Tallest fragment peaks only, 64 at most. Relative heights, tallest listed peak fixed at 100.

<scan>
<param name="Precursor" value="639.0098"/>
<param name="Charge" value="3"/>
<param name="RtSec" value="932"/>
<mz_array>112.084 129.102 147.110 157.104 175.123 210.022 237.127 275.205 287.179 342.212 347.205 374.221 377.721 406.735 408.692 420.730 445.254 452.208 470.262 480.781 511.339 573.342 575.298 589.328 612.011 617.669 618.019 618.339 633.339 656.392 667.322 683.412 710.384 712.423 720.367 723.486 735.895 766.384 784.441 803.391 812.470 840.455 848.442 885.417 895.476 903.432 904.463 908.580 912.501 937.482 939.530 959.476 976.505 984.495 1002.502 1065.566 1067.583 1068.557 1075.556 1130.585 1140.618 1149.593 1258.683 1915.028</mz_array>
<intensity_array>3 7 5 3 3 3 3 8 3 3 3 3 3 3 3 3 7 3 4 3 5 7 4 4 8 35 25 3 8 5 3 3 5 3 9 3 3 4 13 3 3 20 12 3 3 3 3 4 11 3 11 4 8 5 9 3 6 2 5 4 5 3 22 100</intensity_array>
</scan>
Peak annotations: 374.221 y3 | 445.254 y4 | 573.342 y5 | 287.179 y5(2+) | 848.442 y7 | 976.505 y8 | 1075.556 y9 | 840.455 b7 | 420.730 b7(2+) | 939.530 b8 | 470.262 b8(2+) | 1067.583 b9 | 735.895 b12(2+) | 784.441 y7-64 | 912.501 y8-64 | 959.476 y8-17 | 1140.618 y10-64 | 347.205 b6-18(2+) | 589.328 b10-18(2+) | 633.339 prec-17(3+) | 1915.028 prec
First choice: RKPDTIEVQQM[+15.9949]KAQAR
Probability correct: 90%
Molecular formula: C79H139N27O26S; Monoisotopic mass: 1914.0105 Da; Error: -1.5 ppm; Bond coverage: 6 of 15; Stretches of unproven order: R1-E7, Q10-M11, Q14-R16
Looks chimeric with: ETGEHLVHVKK (2+, m/z 638.85): 511.339 y4 | 723.486 y6 | 903.432 b8 | 1002.502 b9

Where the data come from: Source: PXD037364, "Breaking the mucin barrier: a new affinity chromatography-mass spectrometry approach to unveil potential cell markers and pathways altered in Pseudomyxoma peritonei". Organisms in this study: Homo sapiens and Trypanosoma cruzi cruzi. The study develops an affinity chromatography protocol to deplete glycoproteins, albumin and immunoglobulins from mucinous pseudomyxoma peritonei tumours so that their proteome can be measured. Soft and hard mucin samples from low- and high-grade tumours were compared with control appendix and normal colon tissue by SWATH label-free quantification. Peptides were generated by digestion with trypsin. For these measurements the instrument was TripleTOF 6600.